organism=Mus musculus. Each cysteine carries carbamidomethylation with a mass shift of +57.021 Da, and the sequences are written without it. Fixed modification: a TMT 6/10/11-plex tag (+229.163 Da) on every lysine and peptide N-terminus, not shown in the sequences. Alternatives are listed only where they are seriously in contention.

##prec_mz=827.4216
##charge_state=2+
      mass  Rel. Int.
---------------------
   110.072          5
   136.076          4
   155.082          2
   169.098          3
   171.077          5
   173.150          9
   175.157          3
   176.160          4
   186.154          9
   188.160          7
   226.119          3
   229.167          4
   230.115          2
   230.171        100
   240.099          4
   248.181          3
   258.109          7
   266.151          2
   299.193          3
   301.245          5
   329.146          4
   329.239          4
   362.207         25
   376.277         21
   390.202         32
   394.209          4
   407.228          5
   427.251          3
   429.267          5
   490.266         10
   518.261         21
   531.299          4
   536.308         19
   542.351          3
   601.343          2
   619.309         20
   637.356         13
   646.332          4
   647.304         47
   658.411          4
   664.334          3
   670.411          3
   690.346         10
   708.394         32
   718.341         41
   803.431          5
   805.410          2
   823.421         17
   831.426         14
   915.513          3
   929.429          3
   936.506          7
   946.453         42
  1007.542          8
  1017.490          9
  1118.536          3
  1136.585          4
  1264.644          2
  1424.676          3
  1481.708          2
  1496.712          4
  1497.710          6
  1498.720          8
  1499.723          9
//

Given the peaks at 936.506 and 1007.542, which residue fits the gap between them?
gap=71.036; residue=alanine (A); residue mass=71.037

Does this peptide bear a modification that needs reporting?
Yes: deamidation on N6.

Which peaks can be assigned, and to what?
m/z 376.277: y1+ +K
m/z 536.308: y2+ +C
m/z 637.356: y3+ +T
m/z 708.394: y4+ +A
m/z 823.421: y5+ +N[Deamidated]
m/z 936.506: y6+ +I
m/z 1007.542: y7+ +A
m/z 1136.585: y8+ +E
m/z 1264.644: y9+ +Q
m/z 390.202: b1+ +C
m/z 518.261: b2+ +Q
m/z 647.304: b3+ +E
m/z 718.341: b4+ +A
m/z 831.426: b5+ +I
m/z 946.453: b6+ +N[Deamidated]
m/z 1017.490: b7+ +A
m/z 1118.536: b8+ +T
m/z 805.410: y5-H2O+
m/z 929.429: b6-NH3+
m/z 362.207: a1+
m/z 490.266: a2+
m/z 619.309: a3+
m/z 690.346: a4+
m/z 803.431: a5+
m/z 230.115: int. QE-CO
m/z 240.099: int. QE-H2O
m/z 258.109: int. QE
m/z 329.146: int. QEA
m/z 230.171: cleaved tag

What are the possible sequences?
#1 CQEAIN[Deamidated]ATCK - secure, 99%

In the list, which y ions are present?
y1, y2, y3, y4, y5, y6, y7, y8 and y9.

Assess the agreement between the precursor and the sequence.
theoretical_mz=827.4207; error=+1.1 ppm.

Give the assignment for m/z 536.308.
The peak at m/z 536.308 is y2+: the last 2 residues (CK), charge 1+.

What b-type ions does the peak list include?
b1, b2, b3, b4, b5, b6, b7 and b8.